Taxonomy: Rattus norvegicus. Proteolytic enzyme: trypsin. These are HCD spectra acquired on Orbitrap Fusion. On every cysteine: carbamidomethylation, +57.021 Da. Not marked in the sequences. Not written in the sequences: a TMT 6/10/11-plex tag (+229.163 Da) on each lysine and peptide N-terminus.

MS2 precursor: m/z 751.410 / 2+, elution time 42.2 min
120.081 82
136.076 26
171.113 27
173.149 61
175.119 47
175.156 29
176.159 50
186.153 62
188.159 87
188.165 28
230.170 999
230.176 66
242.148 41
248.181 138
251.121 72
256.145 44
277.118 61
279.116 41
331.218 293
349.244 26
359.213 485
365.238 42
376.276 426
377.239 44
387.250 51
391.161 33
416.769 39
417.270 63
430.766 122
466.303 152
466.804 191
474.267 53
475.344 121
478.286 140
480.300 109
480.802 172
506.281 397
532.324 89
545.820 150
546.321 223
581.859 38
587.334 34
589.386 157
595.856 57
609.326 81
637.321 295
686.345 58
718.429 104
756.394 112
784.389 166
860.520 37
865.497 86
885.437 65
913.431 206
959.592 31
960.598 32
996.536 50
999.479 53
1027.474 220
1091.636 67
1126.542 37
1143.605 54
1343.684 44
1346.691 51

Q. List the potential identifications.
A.
- EFMFENVK, probability 99%

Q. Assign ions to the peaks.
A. {"376.28": "y1", "475.34": "y2", "589.39": "y3", "718.43": "y4", "865.50": "y5", "996.54": "y6", "1143.61": "y7", "359.21": "b1", "506.28": "b2", "637.32": "b3", "784.39": "b4", "913.43": "b5", "1027.47": "b6", "1126.54": "b7", "331.22": "a1", "478.29": "a2", "609.33": "a3", "756.39": "a4", "885.44": "a5", "999.48": "a6", "251.12": "internal-FM-CO", "277.12": "internal-FE", "279.12": "internal-FM", "391.16": "internal-FEN", "120.08": "immonium F", "230.17": "whole tag"}

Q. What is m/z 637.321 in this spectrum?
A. For m/z 637.321, the assignment is b3: the first 3 residues (EFM), charge 1+.